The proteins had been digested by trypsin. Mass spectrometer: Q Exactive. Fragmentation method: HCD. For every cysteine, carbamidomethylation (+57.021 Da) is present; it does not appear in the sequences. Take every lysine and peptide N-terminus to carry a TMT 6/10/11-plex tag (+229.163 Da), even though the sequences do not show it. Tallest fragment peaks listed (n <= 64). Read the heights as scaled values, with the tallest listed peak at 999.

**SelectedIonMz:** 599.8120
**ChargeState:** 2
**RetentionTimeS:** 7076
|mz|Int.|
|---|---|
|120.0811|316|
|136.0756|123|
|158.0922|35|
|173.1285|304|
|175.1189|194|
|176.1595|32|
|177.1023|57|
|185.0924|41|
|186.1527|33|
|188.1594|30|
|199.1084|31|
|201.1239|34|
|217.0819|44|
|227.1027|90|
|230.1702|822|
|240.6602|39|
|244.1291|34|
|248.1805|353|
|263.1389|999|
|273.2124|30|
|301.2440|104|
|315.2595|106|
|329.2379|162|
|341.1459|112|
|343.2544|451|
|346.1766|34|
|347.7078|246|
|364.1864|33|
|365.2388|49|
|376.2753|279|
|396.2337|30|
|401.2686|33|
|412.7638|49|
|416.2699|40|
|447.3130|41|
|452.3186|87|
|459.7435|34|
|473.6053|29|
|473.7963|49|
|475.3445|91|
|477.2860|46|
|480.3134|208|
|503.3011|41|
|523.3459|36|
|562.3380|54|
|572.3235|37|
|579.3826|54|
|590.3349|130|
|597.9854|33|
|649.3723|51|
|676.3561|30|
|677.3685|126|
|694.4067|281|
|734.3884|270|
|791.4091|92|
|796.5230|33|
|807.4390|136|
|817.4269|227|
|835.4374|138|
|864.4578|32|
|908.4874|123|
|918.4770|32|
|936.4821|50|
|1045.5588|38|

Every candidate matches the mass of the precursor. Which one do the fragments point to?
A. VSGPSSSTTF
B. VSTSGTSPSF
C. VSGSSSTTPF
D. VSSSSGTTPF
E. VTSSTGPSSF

Option: D; peptide: VSSSSGTTPF.

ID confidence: 0.99
Marked peaks:
  263.1389 y2+ +PF
  364.1864 y3+ +T
  329.2379 b1+ +V
  416.2699 b2+ +S
  503.3011 b3+ +S
  590.3349 b4+ +S
  677.3685 b5+ +S
  734.3884 b6+ +G
  835.4374 b7+ +T
  936.4821 b8+ +T
  346.1766 y3-H2O+
  572.3235 b4-H2O+
  817.4269 b7-H2O+
  918.4770 b8-H2O+
  301.2440 a1+
  562.3380 a4+
  649.3723 a5+
  807.4390 a7+
  908.4874 a8+
  120.0811 imm F
  230.1702 tag ion